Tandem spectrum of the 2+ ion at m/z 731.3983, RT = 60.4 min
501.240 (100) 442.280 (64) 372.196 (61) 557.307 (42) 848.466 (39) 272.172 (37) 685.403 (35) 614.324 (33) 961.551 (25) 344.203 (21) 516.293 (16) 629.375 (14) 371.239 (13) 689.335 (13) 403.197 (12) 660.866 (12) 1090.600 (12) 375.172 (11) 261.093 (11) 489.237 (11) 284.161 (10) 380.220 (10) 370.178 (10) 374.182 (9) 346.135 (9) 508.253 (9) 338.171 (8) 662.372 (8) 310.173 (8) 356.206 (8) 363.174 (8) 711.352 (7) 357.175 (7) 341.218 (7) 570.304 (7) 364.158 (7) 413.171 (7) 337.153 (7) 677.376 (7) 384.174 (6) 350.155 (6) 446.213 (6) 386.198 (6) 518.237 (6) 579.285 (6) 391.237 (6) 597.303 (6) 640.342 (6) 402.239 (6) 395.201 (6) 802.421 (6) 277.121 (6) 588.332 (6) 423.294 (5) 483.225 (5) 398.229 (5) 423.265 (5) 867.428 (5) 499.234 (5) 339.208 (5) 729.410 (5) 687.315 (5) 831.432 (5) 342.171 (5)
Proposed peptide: (+27.99)-IVMELYKDAVPR, high, 90%
Chemical formula: C66H108N16O19S; Theoretical neutral mass: 1460.7697 Da; Observed mass: 1460.782 Da
Fragment assignments: [(272.172, "y2"), (371.239, "y3"), (442.280, "y4"), (557.307, "y5"), (685.403, "y6"), (848.466, "y7"), (961.551, "y8"), (1090.600, "y9"), (372.196, "b3"), (501.240, "b4"), (614.324, "b5"), (831.432, "y7-NH3"), (483.225, "b4-H2O"), (344.203, "a3"), (261.093, "int(ME)")]

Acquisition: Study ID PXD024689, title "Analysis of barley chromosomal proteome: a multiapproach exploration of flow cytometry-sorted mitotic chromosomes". The sample originates from Hordeum vulgare. Sample conditions: strain: Morex. Digestion of the proteins employed trypsin. The instrument was maXis.